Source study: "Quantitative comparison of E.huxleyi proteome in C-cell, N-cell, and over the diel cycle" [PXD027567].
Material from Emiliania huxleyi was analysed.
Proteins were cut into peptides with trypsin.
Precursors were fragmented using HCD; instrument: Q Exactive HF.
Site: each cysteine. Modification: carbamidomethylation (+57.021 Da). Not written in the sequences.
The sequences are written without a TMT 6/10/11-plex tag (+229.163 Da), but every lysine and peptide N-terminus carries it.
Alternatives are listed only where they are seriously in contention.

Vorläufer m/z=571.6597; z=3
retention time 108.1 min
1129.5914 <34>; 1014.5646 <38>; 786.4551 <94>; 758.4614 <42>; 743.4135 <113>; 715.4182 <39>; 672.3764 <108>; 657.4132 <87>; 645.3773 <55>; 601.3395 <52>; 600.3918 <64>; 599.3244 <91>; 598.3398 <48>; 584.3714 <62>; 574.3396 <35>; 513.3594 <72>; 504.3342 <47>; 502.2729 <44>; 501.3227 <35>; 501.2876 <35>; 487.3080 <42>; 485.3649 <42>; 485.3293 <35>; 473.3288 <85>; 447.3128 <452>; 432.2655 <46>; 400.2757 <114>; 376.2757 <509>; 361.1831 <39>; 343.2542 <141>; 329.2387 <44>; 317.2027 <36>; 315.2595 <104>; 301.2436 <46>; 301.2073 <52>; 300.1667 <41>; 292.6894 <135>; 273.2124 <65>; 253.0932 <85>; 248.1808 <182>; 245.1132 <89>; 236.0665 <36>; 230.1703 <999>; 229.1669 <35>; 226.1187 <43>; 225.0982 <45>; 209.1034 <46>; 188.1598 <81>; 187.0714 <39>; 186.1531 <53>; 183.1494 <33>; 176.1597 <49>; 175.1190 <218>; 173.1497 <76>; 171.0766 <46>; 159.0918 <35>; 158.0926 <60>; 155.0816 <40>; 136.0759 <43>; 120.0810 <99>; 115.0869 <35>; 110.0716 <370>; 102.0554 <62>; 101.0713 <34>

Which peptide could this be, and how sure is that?
LGLSGELDDHAK
Posterior probability: 99%
Other candidates: none close

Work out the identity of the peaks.
immonium E 102.0554, immonium H 110.0716, intact tag 230.1703, y3²⁺ 292.6894, a1 315.2595, b1 343.2542, y1 376.2757, b2 400.2757, y2 447.3128, a3 485.3649, b3 513.3594, y3 584.3714, b4 600.3918, b5 657.4132, a6 758.4614, b6 786.4551, b8 1014.5646, b9 1129.5914

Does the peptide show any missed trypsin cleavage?
There are none.